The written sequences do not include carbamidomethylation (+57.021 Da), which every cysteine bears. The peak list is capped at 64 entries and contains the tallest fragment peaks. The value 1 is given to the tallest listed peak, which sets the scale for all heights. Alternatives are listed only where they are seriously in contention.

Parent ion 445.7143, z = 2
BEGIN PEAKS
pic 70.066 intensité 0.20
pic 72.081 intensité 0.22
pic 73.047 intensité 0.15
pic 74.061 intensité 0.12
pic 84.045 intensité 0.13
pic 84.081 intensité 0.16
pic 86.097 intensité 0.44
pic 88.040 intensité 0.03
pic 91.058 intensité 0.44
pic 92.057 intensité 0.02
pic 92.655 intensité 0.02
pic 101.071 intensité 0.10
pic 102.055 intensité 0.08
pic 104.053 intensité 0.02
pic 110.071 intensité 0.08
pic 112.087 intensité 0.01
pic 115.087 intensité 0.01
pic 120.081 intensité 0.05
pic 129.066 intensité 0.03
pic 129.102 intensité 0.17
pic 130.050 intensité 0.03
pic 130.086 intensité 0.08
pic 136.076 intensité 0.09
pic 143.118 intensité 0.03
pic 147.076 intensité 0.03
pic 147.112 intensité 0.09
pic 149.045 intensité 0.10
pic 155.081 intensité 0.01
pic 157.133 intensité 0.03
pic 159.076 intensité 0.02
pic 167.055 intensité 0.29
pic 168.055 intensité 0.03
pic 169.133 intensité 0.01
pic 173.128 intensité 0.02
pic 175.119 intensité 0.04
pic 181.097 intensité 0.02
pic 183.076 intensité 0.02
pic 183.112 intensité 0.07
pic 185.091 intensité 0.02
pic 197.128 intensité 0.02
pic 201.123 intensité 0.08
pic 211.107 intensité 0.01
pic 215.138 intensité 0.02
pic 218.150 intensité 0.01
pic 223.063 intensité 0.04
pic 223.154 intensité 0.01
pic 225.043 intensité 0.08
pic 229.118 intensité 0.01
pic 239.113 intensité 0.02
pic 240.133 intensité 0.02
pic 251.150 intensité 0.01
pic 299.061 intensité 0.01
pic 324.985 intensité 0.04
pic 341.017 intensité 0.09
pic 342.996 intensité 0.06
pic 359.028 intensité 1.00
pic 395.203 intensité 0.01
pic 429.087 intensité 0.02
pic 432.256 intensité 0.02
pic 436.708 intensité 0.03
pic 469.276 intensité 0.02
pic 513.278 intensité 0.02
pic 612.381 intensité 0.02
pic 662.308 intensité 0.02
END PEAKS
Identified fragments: nothing assigned
Assignment: none found

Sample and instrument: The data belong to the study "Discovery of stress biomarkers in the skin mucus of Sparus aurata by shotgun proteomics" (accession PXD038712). The sample under study is from Sparus aurata. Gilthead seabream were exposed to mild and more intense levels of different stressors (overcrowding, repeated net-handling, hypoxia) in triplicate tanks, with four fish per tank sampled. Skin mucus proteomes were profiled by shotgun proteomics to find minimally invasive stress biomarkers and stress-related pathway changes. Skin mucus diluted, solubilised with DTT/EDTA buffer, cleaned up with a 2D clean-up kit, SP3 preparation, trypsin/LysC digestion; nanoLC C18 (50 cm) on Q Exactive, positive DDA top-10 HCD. Enzymatic digestion was performed using trypsin. The mass spectrometer used for acquisition was Q Exactive.